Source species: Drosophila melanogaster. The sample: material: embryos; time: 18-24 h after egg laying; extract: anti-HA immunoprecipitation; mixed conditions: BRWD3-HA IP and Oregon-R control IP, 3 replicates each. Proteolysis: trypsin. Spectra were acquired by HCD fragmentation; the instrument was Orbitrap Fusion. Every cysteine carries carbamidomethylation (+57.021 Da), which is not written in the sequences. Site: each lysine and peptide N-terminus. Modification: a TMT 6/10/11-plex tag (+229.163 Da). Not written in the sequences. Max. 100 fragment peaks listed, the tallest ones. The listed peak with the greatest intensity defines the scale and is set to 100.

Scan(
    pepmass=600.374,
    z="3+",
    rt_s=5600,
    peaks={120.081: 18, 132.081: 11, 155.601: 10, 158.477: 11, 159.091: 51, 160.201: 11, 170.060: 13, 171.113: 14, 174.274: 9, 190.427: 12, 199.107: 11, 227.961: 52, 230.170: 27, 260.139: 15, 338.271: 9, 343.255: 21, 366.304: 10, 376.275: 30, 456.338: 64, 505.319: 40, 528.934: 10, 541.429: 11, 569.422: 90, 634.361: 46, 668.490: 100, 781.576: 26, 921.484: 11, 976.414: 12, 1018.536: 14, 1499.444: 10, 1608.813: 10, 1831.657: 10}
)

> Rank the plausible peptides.
LLIVIPTWEEK
Confidence: near certain, 99%

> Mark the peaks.
159.09: Imm-W, 171.11: internal PT-CO, 199.11: internal PT, 230.17: whole tag, 343.26: b1, 376.28: y1, 456.34: b2, 505.32: y2, 541.43: a3, 569.42: b3, 634.36: y3, 668.49: b4, 781.58: b5, 921.48: y5, 1018.54: y6